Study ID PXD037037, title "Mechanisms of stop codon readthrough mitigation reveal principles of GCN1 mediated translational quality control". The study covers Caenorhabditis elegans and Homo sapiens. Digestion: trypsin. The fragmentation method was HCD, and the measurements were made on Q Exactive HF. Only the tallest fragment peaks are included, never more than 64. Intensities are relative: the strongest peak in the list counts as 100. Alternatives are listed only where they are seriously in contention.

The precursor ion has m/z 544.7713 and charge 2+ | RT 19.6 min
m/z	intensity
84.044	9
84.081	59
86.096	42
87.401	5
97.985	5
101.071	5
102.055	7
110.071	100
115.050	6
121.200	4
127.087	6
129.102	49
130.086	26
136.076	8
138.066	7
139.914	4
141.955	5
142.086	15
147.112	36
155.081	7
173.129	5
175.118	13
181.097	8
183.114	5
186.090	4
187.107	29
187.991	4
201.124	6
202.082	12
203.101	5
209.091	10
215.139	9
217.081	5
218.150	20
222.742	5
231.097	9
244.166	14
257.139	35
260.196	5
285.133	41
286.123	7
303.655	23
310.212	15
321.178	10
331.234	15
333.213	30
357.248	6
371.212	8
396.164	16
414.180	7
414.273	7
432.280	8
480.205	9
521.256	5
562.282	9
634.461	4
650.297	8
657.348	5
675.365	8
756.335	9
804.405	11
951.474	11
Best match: HFELGGDK[Carboxymethyl]K
Confidence: likely, 75%
Precursor neutral mass: 1087.528 Da
Annotation:
  147.112 y1
  333.213 y2
  562.282 y5
  675.365 y6
  804.405 y7
  951.474 y8
  285.133 b2
  414.180 b3
  756.335 b7
  129.102 y1-H2O
  130.086 y1-NH3
  657.348 y6-H2O
  396.164 b3-H2O
  257.139 a2
  115.050 int. GG
  84.044 E-H2O immonium
  84.081 K-NH3 immonium
  86.096 L/I immonium
  102.055 E immonium
  110.071 H immonium